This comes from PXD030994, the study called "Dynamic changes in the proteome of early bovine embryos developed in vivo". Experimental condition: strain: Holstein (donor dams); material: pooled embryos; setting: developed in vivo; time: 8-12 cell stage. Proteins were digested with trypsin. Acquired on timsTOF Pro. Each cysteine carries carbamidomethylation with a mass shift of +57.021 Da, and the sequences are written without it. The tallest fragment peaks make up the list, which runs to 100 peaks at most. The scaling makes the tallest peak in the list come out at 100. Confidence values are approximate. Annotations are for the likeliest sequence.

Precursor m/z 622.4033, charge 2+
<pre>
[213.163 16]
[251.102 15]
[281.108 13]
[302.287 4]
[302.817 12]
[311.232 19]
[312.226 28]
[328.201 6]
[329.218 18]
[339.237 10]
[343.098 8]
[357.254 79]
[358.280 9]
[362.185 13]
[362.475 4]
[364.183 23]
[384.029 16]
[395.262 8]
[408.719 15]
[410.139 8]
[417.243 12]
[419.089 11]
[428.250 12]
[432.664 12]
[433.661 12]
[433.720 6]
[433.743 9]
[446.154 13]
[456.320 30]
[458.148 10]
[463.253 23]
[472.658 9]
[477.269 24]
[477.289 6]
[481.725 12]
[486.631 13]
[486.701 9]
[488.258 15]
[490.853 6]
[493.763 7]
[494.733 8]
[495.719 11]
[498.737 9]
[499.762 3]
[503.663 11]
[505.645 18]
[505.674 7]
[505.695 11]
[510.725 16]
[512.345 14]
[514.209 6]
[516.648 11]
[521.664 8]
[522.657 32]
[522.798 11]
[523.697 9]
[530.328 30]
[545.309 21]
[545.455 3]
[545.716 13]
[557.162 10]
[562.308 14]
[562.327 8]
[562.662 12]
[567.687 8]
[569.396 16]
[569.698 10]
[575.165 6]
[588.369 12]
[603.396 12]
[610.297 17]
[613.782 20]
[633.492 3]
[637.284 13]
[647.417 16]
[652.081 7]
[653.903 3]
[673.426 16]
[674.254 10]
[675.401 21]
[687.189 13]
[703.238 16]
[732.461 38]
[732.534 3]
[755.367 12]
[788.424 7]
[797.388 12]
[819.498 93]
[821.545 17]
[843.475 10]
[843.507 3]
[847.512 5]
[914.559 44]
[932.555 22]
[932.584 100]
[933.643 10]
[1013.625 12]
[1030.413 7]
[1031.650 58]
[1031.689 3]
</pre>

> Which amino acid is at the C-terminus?
K (lysine).

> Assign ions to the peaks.
932.58: y8 | 819.50: y7 | 357.25: y3 | 1031.65: y9 | 914.56: y8-H2O | 732.46: y6 | 456.32: y4 | 312.23: b3 | 477.27: int LSYL | 463.25: int VLSY | 675.40: b6 | 647.42: a6 | 569.40: y5 | 213.16: b2 | 512.35: b5 | 1013.63: y9-H2O | 339.24: y3-H2O

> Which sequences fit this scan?
LVVLSYLVPLK
Reliability: very strong, 99%